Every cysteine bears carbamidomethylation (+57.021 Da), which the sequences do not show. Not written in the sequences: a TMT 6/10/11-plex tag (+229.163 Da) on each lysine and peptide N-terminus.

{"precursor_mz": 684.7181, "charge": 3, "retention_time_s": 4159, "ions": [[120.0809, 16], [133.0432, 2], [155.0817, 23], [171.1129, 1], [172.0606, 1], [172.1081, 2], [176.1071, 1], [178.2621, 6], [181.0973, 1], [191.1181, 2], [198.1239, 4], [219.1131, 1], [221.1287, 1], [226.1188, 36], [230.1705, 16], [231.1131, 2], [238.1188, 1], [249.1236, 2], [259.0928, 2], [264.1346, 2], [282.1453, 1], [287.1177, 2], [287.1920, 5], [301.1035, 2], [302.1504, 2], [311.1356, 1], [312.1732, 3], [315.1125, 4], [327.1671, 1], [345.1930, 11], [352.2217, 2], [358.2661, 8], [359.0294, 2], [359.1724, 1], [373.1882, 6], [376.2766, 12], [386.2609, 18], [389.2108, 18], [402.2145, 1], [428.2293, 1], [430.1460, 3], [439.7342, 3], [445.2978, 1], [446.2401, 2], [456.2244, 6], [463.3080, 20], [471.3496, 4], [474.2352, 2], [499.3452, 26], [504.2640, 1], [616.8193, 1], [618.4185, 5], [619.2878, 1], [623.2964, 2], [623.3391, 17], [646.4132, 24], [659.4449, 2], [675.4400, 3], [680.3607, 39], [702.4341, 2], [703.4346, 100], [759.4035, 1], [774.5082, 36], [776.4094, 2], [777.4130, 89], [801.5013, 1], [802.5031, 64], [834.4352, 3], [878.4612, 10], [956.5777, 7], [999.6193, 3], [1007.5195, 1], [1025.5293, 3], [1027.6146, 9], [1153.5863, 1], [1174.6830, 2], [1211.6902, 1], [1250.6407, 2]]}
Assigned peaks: 376.2766 y1 +K, 463.3080 y2 +S, 623.3391 y3 +C, 312.1732 y3(2+), 680.3607 y4 +G, 777.4130 y5 +P, 389.2108 y5(2+), 878.4612 y6 +T, 439.7342 y6(2+), 1025.5293 y7 +F, 1153.5863 y9 +GA, 1250.6407 y10 +P, 287.1920 b1 +G, 386.2609 b2 +V, 499.3452 b3 +L, 646.4132 b4 +F, 703.4346 b5 +G, 802.5031 b6 +V, 956.5777 b8 +PG, 1027.6146 b9 +A, 1174.6830 b10 +F, 445.2978 y2-18, 759.4035 y5-18, 1007.5195 y7-18, 504.2640 y7-18(2+), 616.8193 y10-18(2+), 358.2661 a2, 471.3496 a3, 618.4185 a4, 675.4400 a5, 774.5082 a6, 999.6193 a9, 155.0817 int PG, 191.1181 int AF-28, 219.1131 int AF, 221.1287 int FT-28, 226.1188 int PGA, 231.1131 int FT-18, 249.1236 int FT, 315.1125 int PGC, 373.1882 int PGAF, 474.2352 int PGAFT, 120.0809 imm F, 133.0432 imm C(cam), 230.1705 intact tag
Putative peptide: GVLFGVPGAFTPGCSK - 0.99
PTMs: only the fixed ones
Elemental formula: C89[13C]8H152N20[15N]2O24S
Calculated mass: 2051.1280 Da
Mass error: +2.2 ppm
Explained intensity: 90%
Neutral mass: 2051.132 Da

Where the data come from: Taxon: Cricetulus griseus. Recorded for this sample: tmt channels: CHO-K1-IgG cells, CHL-YN-IgG cells, lung tissue (triplicates); fraction: 23. The peptides come from proteins digested with trypsin. MS/MS on Orbitrap Fusion Lumos, fragmentation by HCD.